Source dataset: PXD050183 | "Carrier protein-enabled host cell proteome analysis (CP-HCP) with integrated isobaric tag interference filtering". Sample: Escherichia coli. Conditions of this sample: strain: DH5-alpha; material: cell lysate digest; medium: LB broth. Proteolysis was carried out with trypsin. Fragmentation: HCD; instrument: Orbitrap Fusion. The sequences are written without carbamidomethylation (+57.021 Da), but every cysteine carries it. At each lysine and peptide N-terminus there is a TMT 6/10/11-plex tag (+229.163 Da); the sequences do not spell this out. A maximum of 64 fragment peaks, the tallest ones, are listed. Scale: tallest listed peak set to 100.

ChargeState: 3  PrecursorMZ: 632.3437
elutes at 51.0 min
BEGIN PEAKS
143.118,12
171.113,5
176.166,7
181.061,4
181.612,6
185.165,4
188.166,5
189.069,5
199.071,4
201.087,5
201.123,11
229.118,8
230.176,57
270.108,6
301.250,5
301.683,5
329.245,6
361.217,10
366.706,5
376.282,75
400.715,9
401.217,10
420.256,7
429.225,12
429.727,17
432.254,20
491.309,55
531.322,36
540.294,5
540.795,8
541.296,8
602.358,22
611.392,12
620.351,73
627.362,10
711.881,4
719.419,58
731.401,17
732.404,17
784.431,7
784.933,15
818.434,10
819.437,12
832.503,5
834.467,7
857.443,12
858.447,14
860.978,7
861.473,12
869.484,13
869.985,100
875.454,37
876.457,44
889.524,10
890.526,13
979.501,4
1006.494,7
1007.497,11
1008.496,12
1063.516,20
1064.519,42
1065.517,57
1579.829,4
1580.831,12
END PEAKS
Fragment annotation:
* 376.282 = y1
* 620.351 = y3
* 719.419 = y4
* 491.309 = y2
* 875.454 = b7
* 531.322 = b3
* 602.358 = b4
* 1063.516 = b9
* 432.254 = b2
* 731.401 = b5
* 143.118 = int(AV-CO)
* 857.443 = b7-H2O
* 201.123 = int(VE-CO)
* 889.524 = y6
* 361.217 = b1
* 818.434 = b6
* 229.118 = int(VE)
* 1006.494 = b8
* 171.113 = int(AV)
* 189.069 = int(GM)
* 201.087 = int(AE)
* 832.503 = y5
Putative peptide: MAVAESGMGIVEDK
Match probability: 99%
Runners-up: none
Formula: C75[13C]8H141N17[15N]2O26S2 | Precursor error: +7.8 ppm | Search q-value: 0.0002 | Protein's organism: Escherichia coli | Neutral mass: 1894.009 Da | Residues the ladder does not order: none